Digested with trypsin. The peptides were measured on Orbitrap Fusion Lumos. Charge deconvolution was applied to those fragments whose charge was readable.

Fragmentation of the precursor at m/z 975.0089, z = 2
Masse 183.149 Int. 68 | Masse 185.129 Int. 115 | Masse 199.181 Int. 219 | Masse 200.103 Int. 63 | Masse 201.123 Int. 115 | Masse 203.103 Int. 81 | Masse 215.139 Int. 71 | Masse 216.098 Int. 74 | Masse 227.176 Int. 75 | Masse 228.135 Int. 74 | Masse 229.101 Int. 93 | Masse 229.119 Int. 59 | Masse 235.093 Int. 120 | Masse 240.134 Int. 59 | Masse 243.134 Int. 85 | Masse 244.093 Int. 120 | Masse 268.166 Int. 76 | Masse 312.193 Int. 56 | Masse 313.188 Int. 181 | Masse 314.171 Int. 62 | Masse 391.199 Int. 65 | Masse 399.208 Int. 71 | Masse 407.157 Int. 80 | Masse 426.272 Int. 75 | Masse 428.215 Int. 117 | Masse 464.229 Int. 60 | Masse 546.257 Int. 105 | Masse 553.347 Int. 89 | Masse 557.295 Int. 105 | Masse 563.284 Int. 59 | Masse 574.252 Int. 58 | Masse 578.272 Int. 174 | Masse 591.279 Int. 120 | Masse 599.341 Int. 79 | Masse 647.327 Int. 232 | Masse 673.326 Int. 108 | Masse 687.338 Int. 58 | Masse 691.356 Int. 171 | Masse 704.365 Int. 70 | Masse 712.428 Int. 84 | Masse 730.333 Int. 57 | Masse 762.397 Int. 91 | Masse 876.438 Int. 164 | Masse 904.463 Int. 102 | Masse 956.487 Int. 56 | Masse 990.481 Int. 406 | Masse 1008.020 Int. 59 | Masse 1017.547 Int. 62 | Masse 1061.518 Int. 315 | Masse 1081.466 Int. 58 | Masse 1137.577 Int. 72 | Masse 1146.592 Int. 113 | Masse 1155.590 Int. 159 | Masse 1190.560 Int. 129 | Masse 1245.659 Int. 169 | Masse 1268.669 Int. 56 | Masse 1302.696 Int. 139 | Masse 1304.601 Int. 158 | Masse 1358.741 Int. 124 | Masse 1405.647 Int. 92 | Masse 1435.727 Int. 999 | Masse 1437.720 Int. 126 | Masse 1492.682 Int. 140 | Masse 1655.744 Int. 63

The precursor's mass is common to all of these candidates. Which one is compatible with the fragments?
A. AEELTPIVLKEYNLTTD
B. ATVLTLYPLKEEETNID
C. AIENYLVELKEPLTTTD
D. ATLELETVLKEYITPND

(C)

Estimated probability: 99%
Annotation: y6 at 647.33, y11 at 1245.66, b11 at 1302.70, y12 at 1358.74, b5 at 591.28, y2 at 235.09, b4 at 428.22, b2 at 185.13, y10 at 1146.59, y8 at 904.46, internal ENY at 407.16, b6 at 704.37, internal NYL at 391.20, y9 at 1017.55, b3 at 314.17, a5 at 563.28, b5-NH3 at 574.25, b6-NH3 at 687.34, internal PLT at 312.19